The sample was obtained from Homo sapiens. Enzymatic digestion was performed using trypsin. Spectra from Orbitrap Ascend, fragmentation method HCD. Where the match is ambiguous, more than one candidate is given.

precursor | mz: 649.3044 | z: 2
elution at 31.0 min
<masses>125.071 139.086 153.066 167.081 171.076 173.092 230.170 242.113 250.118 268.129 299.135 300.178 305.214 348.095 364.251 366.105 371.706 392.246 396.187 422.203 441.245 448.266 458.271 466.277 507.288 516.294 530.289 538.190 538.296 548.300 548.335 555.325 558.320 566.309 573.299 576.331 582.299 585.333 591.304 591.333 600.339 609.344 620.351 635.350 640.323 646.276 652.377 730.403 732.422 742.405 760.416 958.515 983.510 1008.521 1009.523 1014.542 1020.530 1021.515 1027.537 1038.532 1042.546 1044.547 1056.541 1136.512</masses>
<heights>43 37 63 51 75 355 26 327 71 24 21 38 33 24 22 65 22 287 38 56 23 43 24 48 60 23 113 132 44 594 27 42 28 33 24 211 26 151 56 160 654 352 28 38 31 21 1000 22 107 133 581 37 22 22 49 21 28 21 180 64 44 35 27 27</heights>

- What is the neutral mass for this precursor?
  It comes to 1296.594 Da, via (m/z − 1.00728) × 2.

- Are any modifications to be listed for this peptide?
  Yes. To be listed: a TMTpro tag on the N-terminus and phosphorylation on S8.

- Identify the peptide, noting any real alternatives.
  {"(tmtpro)-SPSPSPTS(ph)PG": "99%"}

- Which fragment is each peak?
  173.092 = y2 | 538.190 = y5 | 392.246 = b1 | 576.331 = b3 | 760.416 = b5 | 958.515 = b7 | 242.113 = y3-98 | 558.320 = b3-18 | 742.405 = b5-18 | 1027.537 = b8-98 | 364.251 = a1 | 548.335 = a3 | 732.422 = a5 | 348.095 = internal PTS(ph)-18 | 366.105 = internal PTS(ph) | 305.214 = whole tag